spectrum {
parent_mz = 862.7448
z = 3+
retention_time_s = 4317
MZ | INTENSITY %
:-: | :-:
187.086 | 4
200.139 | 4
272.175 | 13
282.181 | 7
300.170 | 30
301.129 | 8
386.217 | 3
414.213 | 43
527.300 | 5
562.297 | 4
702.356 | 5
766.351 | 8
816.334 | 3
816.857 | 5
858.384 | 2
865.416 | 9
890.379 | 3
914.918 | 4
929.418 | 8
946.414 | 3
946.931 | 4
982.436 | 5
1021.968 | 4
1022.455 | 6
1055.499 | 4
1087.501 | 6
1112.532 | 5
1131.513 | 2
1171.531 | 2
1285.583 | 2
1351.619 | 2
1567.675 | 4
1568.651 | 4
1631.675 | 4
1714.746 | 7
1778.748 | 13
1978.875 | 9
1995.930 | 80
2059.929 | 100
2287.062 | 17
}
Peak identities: y6 (562.297); y8 +GM(ox) (766.351); y9 +Y (929.418); y11 +NK (1171.531); y12 +N (1285.583); y15 +GC(cam)E (1631.675); y15^2+ (816.334); y16 +F (1778.748); y17^2+ +L (946.414); y19 +PA (2059.929); y21 +NL (2287.062); b2 +LW (300.170); b3 +N (414.213); b4 +L (527.300); y8-CH4SO (702.356); y9-CH4SO (865.416); y16-CH4SO (1714.746); y19-CH4SO (1995.930); y19-NH3^2+ (1021.968); a2 (272.175); a3 (386.217); internal LPA (282.181); internal WN (301.129)
Putative IDs:
1. LWNLPALFGC(cam)ENNKYGM(ox)GTSAAR, secure, 99%
Modified residues: carbamidomethylation on C10 and oxidation on M17
Elemental formula: C113H172N32O34S2
Precursor mass error: -1.1 ppm
Share of listed intensity explained: 84%
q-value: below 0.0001
Species: Sordaria macrospora
Order not fixed by the main ion series: L1-W2, P5-A6, G9-E11, N13-K14, G16-M17, G18-R23

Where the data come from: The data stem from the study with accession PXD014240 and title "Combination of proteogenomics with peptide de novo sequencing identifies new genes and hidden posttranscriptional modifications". Sample: Sordaria macrospora. Recorded for this sample: strain: R19027 (wild type); genotype: wild type; genome: PRJNA391581; material: mycelium; time: 7 days; medium: BMM liquid medium; method: trypsin digestion, pH 8. For digestion, trypsin was used.